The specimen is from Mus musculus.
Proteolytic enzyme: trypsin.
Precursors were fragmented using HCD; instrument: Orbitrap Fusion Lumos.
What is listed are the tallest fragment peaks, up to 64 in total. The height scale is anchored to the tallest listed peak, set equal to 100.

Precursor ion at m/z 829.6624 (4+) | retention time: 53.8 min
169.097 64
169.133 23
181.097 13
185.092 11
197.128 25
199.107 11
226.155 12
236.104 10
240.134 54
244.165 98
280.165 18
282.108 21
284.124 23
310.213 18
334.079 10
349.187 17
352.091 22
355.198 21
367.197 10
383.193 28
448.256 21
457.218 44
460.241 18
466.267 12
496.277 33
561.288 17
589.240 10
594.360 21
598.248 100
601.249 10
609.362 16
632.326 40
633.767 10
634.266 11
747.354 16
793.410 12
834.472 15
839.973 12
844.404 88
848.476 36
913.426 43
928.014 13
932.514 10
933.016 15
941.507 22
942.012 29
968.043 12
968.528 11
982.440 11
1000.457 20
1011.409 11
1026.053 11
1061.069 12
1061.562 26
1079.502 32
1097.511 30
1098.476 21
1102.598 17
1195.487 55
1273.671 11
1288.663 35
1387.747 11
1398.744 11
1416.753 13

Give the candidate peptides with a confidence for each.
ADPVLLNNHSNLKPAPTVPAAPSS[+79.9663]PDATSEPK (confidence 98%)

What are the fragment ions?
- internal PA, 169.097
- internal PV-CO, 169.133
- internal PT-H2O, 181.097
- internal PS, 185.092
- internal PV, 197.128
- internal PT, 199.107
- y2-H2O, 226.155
- internal PAA, 240.134
- y2, 244.165
- b3, 284.124
- internal PVL, 310.213
- internal PSS[+79.9663]-H2O, 334.079
- internal PSS[+79.9663], 352.091
- y3-H2O, 355.198
- internal PAPT, 367.197
- b4, 383.193
- y9-H3PO4 2+, 457.218
- y4, 460.241
- internal PAPTV, 466.267
- b5, 496.277
- y5, 561.288
- y11-H2O 2+, 589.240
- y11 2+, 598.248
- internal PDATSE, 601.249
- b6, 609.362
- y6, 632.326
- y12 2+, 633.767
- y12 2+ M+1, 634.266
- y7, 747.354
- y8, 844.404
- y9-H3PO4, 913.426
- b18-H2O 2+, 932.514
- b18-H2O 2+ M+1, 933.016
- b18 2+, 941.507
- b18 2+ M+1, 942.012
- y10-H3PO4, 1000.457
- y9, 1011.409
- b21 2+, 1061.069
- b21 2+ M+1, 1061.562
- y11-H3PO4, 1097.511
- y11, 1195.487
- b12, 1288.663
- b13-H2O, 1398.744
- b13, 1416.753

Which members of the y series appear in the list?
y2, y4, y5, y6, y7, y8, y9, y11 and y12.

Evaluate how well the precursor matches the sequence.
Referenced to the computed m/z of 829.6619, the error is +0.6 ppm.

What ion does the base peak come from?
m/z 598.248: y11 2+, the last 11 residues (PSSPDATSEPK), charge 2+.